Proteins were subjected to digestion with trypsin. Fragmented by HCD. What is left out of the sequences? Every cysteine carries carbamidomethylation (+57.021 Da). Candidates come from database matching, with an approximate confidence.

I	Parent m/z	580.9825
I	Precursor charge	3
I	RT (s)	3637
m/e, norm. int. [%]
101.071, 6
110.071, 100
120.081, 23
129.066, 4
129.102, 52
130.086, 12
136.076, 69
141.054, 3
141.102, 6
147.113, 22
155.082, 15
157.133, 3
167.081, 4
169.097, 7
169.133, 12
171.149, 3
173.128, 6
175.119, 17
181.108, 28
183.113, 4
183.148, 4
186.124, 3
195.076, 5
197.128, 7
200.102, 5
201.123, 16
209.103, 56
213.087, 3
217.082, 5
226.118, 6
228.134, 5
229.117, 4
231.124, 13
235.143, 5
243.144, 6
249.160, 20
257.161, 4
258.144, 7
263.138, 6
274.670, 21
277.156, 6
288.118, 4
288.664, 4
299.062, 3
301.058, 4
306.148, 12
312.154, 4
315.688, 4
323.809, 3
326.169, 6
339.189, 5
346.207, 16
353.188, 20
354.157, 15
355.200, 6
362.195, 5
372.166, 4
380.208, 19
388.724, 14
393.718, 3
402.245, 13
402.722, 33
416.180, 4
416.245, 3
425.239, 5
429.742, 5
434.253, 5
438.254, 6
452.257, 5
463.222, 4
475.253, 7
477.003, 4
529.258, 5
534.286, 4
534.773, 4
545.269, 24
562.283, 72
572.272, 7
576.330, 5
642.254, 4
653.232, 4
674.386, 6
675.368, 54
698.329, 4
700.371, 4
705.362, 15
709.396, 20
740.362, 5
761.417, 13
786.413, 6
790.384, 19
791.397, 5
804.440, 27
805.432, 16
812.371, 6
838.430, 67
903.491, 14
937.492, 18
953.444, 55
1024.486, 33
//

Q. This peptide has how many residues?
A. Residues: 15.

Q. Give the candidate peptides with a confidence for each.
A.
1. NKHPVEVVYLSEAQK, probability 99%

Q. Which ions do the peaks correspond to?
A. 147.113 y1+ | 346.207 y3+ | 475.253 y4+ | 562.283 y5+ | 675.368 y6+ | 838.430 y7+ | 937.492 y8+ | 243.144 b2+ | 380.208 b3+ | 576.330 b5+ | 288.664 b5++ | 705.362 b6+ | 353.188 b6++ | 804.440 b7+ | 402.722 b7++ | 903.491 b8+ | 452.257 b8++ | 129.102 y1-H2O+ | 130.086 y1-NH3+ | 257.161 y2-H2O+ | 258.144 y2-NH3+ | 805.432 y14-NH3++ | 226.118 b2-NH3+ | 362.195 b3-H2O+ | 786.413 b7-H2O+ | 393.718 b7-H2O++ | 169.133 internal PV-CO | 173.128 internal LS-CO | 183.113 internal LS-H2O | 197.128 internal PV | 200.102 internal AQ | 201.123 internal LS | 217.082 internal SE | 229.117 internal VE | 235.143 internal VY-CO | 249.160 internal YL-CO | 263.138 internal VY | 277.156 internal YL | 288.118 internal SEA | 326.169 internal PVE | 416.180 internal SEAQ | 425.239 internal PVEV | 101.071 imm Q | 110.071 imm H | 136.076 imm Y